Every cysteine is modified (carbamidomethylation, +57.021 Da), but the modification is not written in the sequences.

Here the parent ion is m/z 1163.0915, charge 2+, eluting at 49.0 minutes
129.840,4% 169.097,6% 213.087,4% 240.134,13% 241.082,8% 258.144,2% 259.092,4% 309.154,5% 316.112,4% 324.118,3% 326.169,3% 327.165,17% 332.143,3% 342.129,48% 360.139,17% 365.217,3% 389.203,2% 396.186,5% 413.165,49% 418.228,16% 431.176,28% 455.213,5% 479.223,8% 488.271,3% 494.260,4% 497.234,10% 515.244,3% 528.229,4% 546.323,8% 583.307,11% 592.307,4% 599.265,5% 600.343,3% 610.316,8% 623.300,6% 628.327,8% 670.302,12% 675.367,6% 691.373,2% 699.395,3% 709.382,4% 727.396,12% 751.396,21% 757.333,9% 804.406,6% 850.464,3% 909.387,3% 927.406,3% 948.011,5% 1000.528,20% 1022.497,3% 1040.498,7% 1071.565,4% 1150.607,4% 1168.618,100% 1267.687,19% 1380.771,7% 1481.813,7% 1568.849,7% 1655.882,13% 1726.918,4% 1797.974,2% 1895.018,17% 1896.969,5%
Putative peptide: (ac)-SETAPAASSTLVPAPVEEKPSSK
Match probability: 0.99
Not ruled out: n/a
Precursor mass error: -2.7 ppm
Matched intensity: 79%
Backbone bonds with an ion: 17 of 22
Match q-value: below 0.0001
Protein: H1.6 linker histone, cluster member (H1f6, I7HFT9)
Organism: Mus musculus
Observed mass: 2324.168 Da
Order not shown by the fragments: S1-E2, P15-V16, P20-K23
Peak labels:
AP internal	169.097
APA internal	240.134
b2-H2O	241.082
EK internal	258.144
b2	259.092
PVE internal	326.169
PAAS internal	327.165
a3	332.143
b3-H2O	342.129
b3	360.139
VPAP internal	365.217
SSTL internal	389.203
b4-H2O	413.165
y4	418.228
b4	431.176
PVEE internal	455.213
PAPVE internal	494.260
PAASST internal	515.244
b5	528.229
y5	546.323
PVEEK internal	583.307
b6	599.265
PAPVEE internal	623.300
b7	670.302
y6	675.367
b8	757.333
y7	804.406
b10-H2O	927.406
y19++	948.011
y9	1000.528
y10	1071.565
y11-H2O	1150.607
y11	1168.618
y12	1267.687
y13	1380.771
y14	1481.813
y15	1568.849
y16	1655.882
y17	1726.918
y19	1895.018

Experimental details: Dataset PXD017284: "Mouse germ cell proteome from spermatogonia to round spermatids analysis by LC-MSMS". Species of origin: Mus musculus. Conditions of this sample: material: male germ cells; time: round spermatids; fraction: fraction 1. The protein sample was treated with trypsin for digestion. Measured on Q Exactive HF (HCD).